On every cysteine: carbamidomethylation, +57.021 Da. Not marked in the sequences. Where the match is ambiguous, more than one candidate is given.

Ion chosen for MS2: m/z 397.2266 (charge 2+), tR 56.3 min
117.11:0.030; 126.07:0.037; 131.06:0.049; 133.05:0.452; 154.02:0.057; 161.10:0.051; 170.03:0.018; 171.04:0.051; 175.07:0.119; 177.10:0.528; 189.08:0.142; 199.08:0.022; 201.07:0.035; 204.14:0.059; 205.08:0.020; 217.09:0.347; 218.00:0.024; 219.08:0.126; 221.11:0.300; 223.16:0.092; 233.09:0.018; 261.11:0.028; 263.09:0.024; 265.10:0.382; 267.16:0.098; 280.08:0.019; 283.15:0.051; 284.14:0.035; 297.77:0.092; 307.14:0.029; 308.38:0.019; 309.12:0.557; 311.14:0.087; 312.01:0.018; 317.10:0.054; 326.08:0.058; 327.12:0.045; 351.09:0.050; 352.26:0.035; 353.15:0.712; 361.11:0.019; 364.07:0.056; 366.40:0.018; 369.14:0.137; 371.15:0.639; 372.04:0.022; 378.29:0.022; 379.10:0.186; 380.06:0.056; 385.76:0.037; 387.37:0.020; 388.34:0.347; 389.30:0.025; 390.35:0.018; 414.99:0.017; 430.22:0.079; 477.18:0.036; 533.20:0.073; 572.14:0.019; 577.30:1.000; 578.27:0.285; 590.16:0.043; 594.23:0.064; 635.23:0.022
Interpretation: SEFLLGK, probability 0.85
Matched intensity: 30%
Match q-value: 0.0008
Species: Escherichia coli
Stretches of unproven order: S1-E2, G6-K7
Matched peaks: 189.08: a2+, 199.08: b2-H2O+, 204.14: y2+, 217.09: b2+, 317.10: y3+, 364.07: b3+, 388.34: parent-H2O++, 430.22: y4+, 477.18: b4+, 577.30: y5+, 578.27: y5+ 13C, 590.16: b5+

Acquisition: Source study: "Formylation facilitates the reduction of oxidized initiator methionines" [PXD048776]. The sample material stems from Escherichia coli. Recorded for this sample: method: C18 nanoLC, Orbitrap Fusion Lumos, positive mode, DDA CID. Proteins were subjected to digestion with trypsin. Fragmentation mode: CID. Low-resolution MS/MS; allow 0.5 m/z on fragment masses.